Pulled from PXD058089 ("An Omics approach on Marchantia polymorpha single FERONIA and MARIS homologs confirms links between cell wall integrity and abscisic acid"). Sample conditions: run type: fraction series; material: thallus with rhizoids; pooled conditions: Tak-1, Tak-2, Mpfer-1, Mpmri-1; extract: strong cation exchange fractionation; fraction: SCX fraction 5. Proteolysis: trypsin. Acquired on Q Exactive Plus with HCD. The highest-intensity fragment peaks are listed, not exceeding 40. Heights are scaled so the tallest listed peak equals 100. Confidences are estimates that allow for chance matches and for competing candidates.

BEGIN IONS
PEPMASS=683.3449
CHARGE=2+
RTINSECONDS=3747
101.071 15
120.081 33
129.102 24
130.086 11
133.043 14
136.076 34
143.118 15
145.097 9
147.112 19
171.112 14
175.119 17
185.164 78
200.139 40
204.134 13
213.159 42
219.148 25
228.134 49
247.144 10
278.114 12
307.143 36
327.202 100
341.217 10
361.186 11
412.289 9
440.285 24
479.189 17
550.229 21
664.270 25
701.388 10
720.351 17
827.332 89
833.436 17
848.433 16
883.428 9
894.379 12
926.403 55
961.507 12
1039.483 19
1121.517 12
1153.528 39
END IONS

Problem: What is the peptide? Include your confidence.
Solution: VINLVYNAGDC[+57.0215]K
Assignment confidence: 99%

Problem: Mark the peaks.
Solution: y1 147.112 | y2 307.143 | y4 479.189 | y5 550.229 | y6 664.270 | y7 827.332 | y8 926.403 | y9 1039.483 | y10 1153.528 | b2 213.159 | b3 327.202 | b4 440.285 | y1-18 129.102 | y1-17 130.086 | a2 185.164 | a4 412.289 | internal-IN-28 200.139 | internal-IN 228.134 | internal-YN 278.114 | internal-INL 341.217 | imm. C(cam) 133.043 | imm. Y 136.076

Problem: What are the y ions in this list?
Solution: y1, y2, y4, y5, y6, y7, y8, y9 and y10.

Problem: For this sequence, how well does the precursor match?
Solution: The error is -0.4 ppm, given a calculated m/z of 683.3452.

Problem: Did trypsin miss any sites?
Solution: It has none.